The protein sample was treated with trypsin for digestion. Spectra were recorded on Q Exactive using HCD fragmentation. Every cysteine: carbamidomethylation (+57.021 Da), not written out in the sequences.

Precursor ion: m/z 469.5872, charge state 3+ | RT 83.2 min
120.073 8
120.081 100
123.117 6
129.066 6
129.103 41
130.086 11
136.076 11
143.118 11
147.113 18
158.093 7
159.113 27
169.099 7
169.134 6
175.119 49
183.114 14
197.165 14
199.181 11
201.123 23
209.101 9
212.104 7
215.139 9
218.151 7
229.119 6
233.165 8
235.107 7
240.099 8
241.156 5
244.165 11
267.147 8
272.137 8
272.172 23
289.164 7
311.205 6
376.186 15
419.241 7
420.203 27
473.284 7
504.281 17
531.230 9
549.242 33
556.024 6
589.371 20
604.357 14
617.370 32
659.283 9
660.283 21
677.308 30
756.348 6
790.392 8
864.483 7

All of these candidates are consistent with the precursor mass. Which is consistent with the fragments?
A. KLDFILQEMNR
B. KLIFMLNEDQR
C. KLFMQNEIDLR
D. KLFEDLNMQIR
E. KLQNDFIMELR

The peptide is KLDFILQEMNR (A).

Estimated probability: 99%
Explained peaks: 175.119: y1; 289.164: y2; 420.203: y3; 549.242: y4; 677.308: y5; 790.392: y6; 504.281: b4; 617.370: b5; 158.093: y1-NH3; 272.137: y2-NH3; 531.230: y4-H2O; 659.283: y5-H2O; 660.283: y5-NH3; 589.371: a5; 201.123: int. LD-CO; 229.119: int. LD; 376.186: int. LDF; 120.081: imm F